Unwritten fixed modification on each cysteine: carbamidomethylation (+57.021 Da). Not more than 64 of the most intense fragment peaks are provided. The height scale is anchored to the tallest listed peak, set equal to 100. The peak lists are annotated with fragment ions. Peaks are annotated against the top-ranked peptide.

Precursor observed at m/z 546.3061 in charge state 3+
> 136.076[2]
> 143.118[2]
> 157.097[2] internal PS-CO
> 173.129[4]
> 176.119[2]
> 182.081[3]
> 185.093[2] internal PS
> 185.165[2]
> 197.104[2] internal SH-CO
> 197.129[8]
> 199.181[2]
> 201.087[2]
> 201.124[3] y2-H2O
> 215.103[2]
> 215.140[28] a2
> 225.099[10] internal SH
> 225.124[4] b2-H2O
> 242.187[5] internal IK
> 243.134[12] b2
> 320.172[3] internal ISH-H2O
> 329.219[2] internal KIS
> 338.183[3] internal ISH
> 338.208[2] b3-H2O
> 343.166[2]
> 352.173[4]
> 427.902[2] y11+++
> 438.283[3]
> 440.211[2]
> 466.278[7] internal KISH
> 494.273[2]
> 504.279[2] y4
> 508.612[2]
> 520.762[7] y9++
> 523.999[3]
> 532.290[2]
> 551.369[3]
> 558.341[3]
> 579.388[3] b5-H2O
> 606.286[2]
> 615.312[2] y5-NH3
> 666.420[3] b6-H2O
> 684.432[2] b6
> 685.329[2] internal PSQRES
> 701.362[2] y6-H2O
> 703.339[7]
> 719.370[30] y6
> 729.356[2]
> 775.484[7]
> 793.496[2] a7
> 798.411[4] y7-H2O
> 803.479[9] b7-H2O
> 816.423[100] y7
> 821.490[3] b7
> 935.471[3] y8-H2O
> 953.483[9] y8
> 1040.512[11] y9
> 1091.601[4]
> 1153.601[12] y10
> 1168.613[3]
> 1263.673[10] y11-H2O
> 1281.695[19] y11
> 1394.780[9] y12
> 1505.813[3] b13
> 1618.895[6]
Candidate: ELIKISHPSQRESL (very high)
Elemental formula: C71H121N21O23; Calculated monoisotopic mass: 1635.8944 Da; Intensity explained: 80%; Backbone bonds with an ion: 9 of 13; Protein: Acetyl-CoA hydrolase (acer-1, Q18599); Residues whose order the peaks leave open: E1-L2, S9-Q10, R11-S13

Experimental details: The sample material stems from Caenorhabditis elegans. Recorded for this sample: strain: syp-4::ha(ie29); gfp::cosa-1(meIs8); genotype: HA-tagged SYP-4, GFP-tagged COSA-1; material: meiotic nuclei from germline; time: young adult (48 hours after L1); medium: peptone-enriched nematode growth medium with E. coli OP50; treatment: bait: anti-HA antibody (SYP-4::HA); extract: anti-HA immunoprecipitation, in-gel digestion. Protease for the digest: chymotrypsin.